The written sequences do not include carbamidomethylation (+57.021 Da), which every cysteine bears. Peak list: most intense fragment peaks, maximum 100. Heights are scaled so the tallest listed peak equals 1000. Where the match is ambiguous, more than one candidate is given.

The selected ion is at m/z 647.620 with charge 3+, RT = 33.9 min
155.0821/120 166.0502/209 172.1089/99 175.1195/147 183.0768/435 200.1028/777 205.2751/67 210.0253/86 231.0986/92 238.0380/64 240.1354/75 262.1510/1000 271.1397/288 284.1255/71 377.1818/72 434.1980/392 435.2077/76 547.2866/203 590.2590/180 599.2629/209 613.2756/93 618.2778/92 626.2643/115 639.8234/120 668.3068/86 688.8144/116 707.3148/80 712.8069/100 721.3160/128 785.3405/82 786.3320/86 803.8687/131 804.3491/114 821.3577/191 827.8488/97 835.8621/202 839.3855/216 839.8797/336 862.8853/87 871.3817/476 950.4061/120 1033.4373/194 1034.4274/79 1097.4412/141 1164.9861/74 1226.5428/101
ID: AQATESQKM[Oxidation]ENCLGDSR
Confidence in the match: very strong
Modified residues: oxidation on M9 | Formula: C74H125N25O32S2 | Protein: LIM domain and actin-binding protein 1 (Lima1, Q9ERG0) | Position in protein: 153-169 | Measured neutral mass: 1939.838 Da | Order not shown by the fragments: A1-Q2, E5-Q7
Fragment matches: y2 at 262.1510; b2 at 200.1028; y15(2+) at 871.3817; b2-NH3 at 183.0768; y4 at 434.1980; y15-CH4SO(2+)+i at 839.8797; b3 at 271.1397; y15-CH4SO(2+) at 839.3855; y5 at 547.2866; y14(2+) at 835.8621; y9-CH4SO at 1033.4373; y7 at 821.3577; y1 at 175.1195; y9 at 1097.4412; y8 at 950.4061; a2 at 172.1089; y10(2+) at 613.2756; int(TE) at 231.0986; y13(2+) at 785.3405; y6 at 707.3148; y3 at 377.1818

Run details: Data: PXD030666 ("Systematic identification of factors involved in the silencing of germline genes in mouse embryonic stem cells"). Origin (species): Mus musculus. The sample: material: embryonic stem cells; genotype: Usp7 knockout; treatment: anti-USP7 immunoprecipitation; extract: USP7 immunoprecipitate. Protease: trypsin. These spectra were measured on Q Exactive Plus.